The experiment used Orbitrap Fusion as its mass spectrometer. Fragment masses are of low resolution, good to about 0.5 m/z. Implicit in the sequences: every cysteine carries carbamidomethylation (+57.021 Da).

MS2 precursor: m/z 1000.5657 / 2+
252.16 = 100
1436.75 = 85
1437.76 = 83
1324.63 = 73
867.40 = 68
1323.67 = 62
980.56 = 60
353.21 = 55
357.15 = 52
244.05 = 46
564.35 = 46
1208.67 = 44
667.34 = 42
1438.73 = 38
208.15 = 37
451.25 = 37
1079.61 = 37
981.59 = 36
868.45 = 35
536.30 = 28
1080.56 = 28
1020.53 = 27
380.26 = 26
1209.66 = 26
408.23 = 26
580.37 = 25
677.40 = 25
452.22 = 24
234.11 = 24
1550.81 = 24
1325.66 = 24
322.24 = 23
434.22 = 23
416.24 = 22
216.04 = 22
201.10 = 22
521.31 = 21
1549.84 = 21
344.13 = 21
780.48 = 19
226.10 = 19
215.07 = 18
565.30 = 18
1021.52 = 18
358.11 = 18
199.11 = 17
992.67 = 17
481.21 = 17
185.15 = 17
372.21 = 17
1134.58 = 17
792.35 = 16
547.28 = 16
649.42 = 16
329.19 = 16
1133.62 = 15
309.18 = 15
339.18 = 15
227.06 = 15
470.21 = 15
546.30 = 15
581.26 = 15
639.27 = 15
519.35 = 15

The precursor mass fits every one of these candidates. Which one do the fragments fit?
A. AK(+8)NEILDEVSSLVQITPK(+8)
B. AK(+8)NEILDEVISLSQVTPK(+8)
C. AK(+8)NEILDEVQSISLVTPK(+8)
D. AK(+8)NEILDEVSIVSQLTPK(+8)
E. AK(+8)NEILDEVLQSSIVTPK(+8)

Option B. Match counts for b and y ions: 15 for A, 21 for B, 17 for C, 16 for D and 19 for E.

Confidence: confident
Annotated peaks:
208.15 b2+
234.11 y2-H2O+
252.16 y2+
322.24 b3+
353.21 y3+
434.22 b4-NH3+ or y4-H2O+
451.25 b4+
452.22 y4+
536.30 a5+
546.30 b5-H2O+
547.28 b5-NH3+
564.35 b5+
565.30 b5+ iso1
580.37 y5+
649.42 a6+
667.34 y6+
677.40 b6+
780.48 y7+
792.35 b7+
867.40 y8+
868.45 y8+ iso1
980.56 y9+
981.59 y9+ iso1
1020.53 b9+
1021.52 b9+ iso1
1079.61 y10+
1080.56 y10+ iso1
1133.62 b10+
1208.67 y11+
1209.66 y11+ iso1
1323.67 y12+
1436.75 y13+
1437.76 y13+ iso1
1549.84 y14+
1550.81 y14+ iso1